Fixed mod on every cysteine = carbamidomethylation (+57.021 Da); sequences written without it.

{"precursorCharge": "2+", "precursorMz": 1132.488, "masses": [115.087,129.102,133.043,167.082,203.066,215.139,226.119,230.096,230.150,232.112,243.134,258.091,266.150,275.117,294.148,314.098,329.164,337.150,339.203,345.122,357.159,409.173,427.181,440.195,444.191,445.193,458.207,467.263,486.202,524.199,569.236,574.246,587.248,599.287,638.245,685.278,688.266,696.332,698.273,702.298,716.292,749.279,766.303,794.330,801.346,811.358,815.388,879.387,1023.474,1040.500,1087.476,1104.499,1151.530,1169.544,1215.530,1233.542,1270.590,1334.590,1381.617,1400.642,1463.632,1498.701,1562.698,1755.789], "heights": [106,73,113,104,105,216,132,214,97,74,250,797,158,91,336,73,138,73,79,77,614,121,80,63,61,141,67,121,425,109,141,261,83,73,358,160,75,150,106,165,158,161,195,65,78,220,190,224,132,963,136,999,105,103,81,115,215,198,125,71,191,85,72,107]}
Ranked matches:
* LEDSPCVETEPQLQNDDM[+15.9949]K (99%)
PTMs: oxidation on M18
Explained intensity: 69%
Cleavages seen: 13 of 18
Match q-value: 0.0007
Neutral mass: 2262.961 Da
Peak annotations: 1104.499: y9 | 1040.500: y9-CH4SO | 357.159: int PCV | 486.202: int PCVE | 638.245: y5 | 294.148: y2 | 574.246: y5-CH4SO | 243.134: b2 | 879.387: y7 | 215.139: a2 | 1270.590: y11-CH4SO | 1334.590: y11 | 766.303: y6 | 1463.632: y12 | 815.388: y7-CH4SO | 749.279: y6-NH3 | 716.292: int PCVETE | 696.332: int PQLQND | 445.193: b4 | 1087.476: y9-NH3 | 467.263: int PQLQ | 409.173: y3 | 1233.542: y10 | 133.043: imm C(cam) | 524.199: y4 | 1755.789: y15-CH4SO | 1169.544: y10-CH4SO | 230.150: y2-CH4SO | 1498.701: y13-CH4SO | 587.248: int PCVET | 1215.530: y10-H2O | 427.181: b4-H2O | 339.203: int PQL | 801.346: b7 | 345.122: int SPC | 129.102: y1-H2O | 1562.698: y13 | 444.191: int SPCV

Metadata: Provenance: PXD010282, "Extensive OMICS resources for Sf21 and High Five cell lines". The study's record names Spodoptera frugiperda and Trichoplusia ni. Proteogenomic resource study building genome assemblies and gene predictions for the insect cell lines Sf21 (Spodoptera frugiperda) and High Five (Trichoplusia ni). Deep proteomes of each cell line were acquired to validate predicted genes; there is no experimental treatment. Experimental condition: strain: Sf21; material: cells; extract: tryptic peptides, high pH reversed-phase prefractionated; method: MaxQuant Andromeda peak list, HCD FTMS. The digestion used trypsin. Fragment m/z values are singly charged equivalents where a charge could be assigned, and as recorded otherwise.